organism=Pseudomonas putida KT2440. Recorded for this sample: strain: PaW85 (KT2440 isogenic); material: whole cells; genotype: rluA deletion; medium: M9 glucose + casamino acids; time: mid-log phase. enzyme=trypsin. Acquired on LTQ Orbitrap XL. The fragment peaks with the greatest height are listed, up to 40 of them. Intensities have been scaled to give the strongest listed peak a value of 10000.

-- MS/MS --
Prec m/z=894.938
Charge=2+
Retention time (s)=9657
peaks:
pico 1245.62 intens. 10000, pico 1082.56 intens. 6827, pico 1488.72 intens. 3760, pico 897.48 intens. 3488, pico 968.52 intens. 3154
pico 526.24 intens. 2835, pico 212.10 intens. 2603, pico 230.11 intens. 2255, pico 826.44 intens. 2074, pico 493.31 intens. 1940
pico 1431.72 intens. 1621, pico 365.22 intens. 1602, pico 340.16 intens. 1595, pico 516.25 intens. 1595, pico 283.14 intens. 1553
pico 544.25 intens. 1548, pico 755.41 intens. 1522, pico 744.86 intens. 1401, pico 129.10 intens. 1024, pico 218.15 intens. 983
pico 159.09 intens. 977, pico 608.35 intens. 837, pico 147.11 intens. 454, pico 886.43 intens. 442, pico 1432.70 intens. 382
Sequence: AGTAGWYNAAAFDKFAK [99%]
Mods: none; Chemical formula: C84H117N21O23; Monoisotopic mass: 1787.8631 Da; Intensity explained: 99%; Bond coverage: 14 of 16; Protein's organism: Pseudomonas putida; Precursor neutral mass: 1787.861 Da; Order taken from the database: A1-T3
Peak assignments:
- y(11), 1245.62
- y(10), 1082.56
- y(13), 1488.72
- y(8), 897.48
- y(9), 968.52
- b(6)-18, 526.24
- b(3)-18, 212.10
- b(3), 230.11
- y(7), 826.44
- y(4), 493.31
- y(12), 1431.72
- y(3), 365.22
- b(5)-18, 340.16
- a(6), 516.25
- b(4)-18, 283.14
- b(6), 544.25
- y(6), 755.41
- y(13)^2, 744.86
- y(1)-18, 129.10
- y(2), 218.15
- imm W, 159.09
- y(5), 608.35
- y(1), 147.11
- parent-17^2, 886.43